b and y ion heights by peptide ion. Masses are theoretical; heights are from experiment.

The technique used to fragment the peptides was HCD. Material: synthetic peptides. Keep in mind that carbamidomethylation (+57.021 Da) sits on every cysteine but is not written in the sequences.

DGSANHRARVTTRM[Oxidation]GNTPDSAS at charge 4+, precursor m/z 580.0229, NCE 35
- 106.050, int 0.43 [y1]
- 173.056, int 0.02 [b2]
- 177.087, int 0.10 [y2]
- 264.119, int 0.01 [y3]
- 476.199, int 0.01 [y5]
- 483.237, int 0.01 [b9^2+]
- 527.255, int 0.03 [y15^3+]
- 580.948, int 0.03 [b16^3+]
- 614.631, int 0.32 [b17^3+]
- 646.982, int 0.11 [b18^3+]
- 662.989, int 0.01 [y18^3+]
- 685.324, int 1.00 [b19^3+]
- 686.668, int 0.08 [y19^3+]
- 714.335, int 0.89 [b20^3+]
- 715.679, int 0.14 [y20^3+]
- 734.686, int 0.04 [y21^3+]
- 738.014, int 0.67 [b21^3+]

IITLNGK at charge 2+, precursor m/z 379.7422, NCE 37
- 147.113, int 0.31 [y1]
- 204.134, int 0.88 [y2]
- 227.175, int 0.09 [b2]
- 318.177, int 1.00 [y3]
- 431.261, int 0.23 [y4]
- 532.309, int 0.52 [y5]
- 645.393, int 0.08 [y6]

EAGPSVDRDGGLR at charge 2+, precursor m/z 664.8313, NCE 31
- 175.119, int 0.37 [y1]
- 337.191, int 0.43 [y6^2+]
- 402.246, int 1.00 [y4]
- 517.273, int 0.09 [y5]
- 536.281, int 0.07 [y10^2+]
- 564.791, int 0.18 [y11^2+]
- 600.310, int 0.90 [y12^2+]
- 673.374, int 0.13 [y6]
- 927.417, int 0.70 [b9]
- 1154.544, int 0.18 [b12]

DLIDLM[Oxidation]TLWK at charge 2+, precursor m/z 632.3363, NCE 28
- 147.113, int 0.10 [y1]
- 229.118, int 0.92 [b2]
- 333.192, int 0.18 [y2]
- 342.202, int 0.12 [b3]
- 404.225, int 0.03 [y6^2+]
- 446.276, int 0.04 [y3]
- 457.229, int 0.09 [b4]
- 461.739, int 0.01 [y7^2+]
- 518.281, int 0.25 [y8^2+]
- 547.324, int 0.09 [y4]
- 570.313, int 0.02 [b5]
- 574.823, int 0.01 [y9^2+]
- 694.359, int 0.18 [y5]
- 717.349, int 0.01 [b6]
- 807.443, int 0.25 [y6]
- 818.396, int 0.02 [b7]
- 922.470, int 1.00 [y7]
- 931.480, int 0.01 [b8]
- 1035.554, int 0.48 [y8]
- 1117.560, int 0.01 [b9]

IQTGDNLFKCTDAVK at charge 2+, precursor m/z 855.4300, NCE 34
- 147.113, int 0.67 [y1]
- 242.150, int 1.00 [b2]
- 246.181, int 0.27 [y2]
- 317.218, int 0.33 [y3]
- 343.198, int 0.14 [b3]
- 432.245, int 0.14 [y4]
- 533.293, int 0.24 [y5]
- 598.311, int 0.12 [y10^2+]
- 629.289, int 0.07 [b6]
- 684.335, int 0.15 [y12^2+]
- 693.324, int 0.58 [y6]
- 734.859, int 0.36 [y13^2+]
- 742.373, int 0.04 [b7]
- 798.888, int 0.07 [y14^2+]
- 821.419, int 0.54 [y7]
- 968.487, int 0.57 [y8]
- 1081.571, int 0.17 [y9]
- 1177.567, int 0.05 [b10]
- 1195.614, int 0.27 [y10]
- 1310.641, int 0.07 [y11]
- 1367.662, int 0.25 [y12]
- 1393.642, int 0.05 [b12]
- 1468.710, int 0.54 [y13]